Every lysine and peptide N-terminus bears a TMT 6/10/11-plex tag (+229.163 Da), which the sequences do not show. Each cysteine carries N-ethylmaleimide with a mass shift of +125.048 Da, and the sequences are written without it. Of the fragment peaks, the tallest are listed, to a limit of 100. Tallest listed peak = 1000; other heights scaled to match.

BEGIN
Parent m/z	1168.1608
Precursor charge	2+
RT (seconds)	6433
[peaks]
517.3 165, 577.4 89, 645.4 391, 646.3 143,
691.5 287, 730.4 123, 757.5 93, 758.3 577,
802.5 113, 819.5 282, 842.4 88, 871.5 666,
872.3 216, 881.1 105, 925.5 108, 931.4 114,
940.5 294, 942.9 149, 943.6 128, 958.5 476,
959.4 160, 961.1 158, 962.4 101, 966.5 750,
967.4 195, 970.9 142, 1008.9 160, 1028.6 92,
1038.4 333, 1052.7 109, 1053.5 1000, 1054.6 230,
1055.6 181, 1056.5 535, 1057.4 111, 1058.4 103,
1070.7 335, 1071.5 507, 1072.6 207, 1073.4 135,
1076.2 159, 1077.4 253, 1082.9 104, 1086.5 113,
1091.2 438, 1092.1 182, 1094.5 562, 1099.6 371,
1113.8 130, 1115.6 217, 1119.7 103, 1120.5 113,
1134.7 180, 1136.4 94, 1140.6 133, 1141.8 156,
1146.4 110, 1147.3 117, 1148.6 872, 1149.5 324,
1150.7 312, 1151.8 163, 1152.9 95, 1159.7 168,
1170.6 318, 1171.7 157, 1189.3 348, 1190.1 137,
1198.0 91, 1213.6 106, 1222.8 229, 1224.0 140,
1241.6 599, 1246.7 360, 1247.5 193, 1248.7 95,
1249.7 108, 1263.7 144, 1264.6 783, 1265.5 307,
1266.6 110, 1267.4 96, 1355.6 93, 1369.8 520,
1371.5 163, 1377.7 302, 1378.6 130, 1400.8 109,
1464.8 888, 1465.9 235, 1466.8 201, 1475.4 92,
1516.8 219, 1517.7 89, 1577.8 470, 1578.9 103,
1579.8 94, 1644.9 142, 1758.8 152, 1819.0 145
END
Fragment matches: {"577.4": "y3 +NSK", "819.5": "y5 +QN", "966.5": "y6 +F", "1094.5": "y7 +Q", "1264.6": "y9 +VA", "1377.7": "y10 +L", "1464.8": "y11 +S", "1577.8": "y12 +L", "1819.0": "y14 +QI", "517.3": "b3 +ASE", "645.4": "b4 +Q", "758.3": "b5 +I", "871.5": "b6 +L", "958.5": "b7 +S", "1071.5": "b8 +L", "1170.6": "b9 +V", "1241.6": "b10 +A", "1369.8": "b11 +Q", "1516.8": "b12 +F", "1644.9": "b13 +Q", "940.5": "b7-H2O", "1053.5": "b8-H2O", "730.4": "a5", "1213.6": "a10", "646.3": "b4 iso1", "872.3": "b6 iso1", "959.4": "b7 iso1", "967.4": "y6 iso1", "1072.6": "b8 iso1", "1171.7": "b9 iso1", "1265.5": "y9 iso1", "1378.6": "y10 iso1", "1465.9": "y11 iso1", "1517.7": "b12 iso1", "1578.9": "y12 iso1"}
Possible identities:
* ASEQILSLVAQFQNNSK (prob. 0.99)
Chemical formula: C97[13C]8H173N25[15N]2O32
Mass error: +5.2 ppm
Intensity explained: 51%
From protein: Malonyl-CoA decarboxylase, mitochondrial (Mlycd, Q99J39)
Protein's organism: Mus musculus
Precursor neutral mass: 2334.307 Da
Order not shown by the fragments: A1-E3, N15-K17

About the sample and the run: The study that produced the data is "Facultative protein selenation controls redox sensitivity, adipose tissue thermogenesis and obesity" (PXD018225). Sample origin: Mus musculus. The proteins were cleaved with trypsin. Instrument: LTQ Orbitrap Velos, CID. Fragment m/z values are accurate only to about 0.5.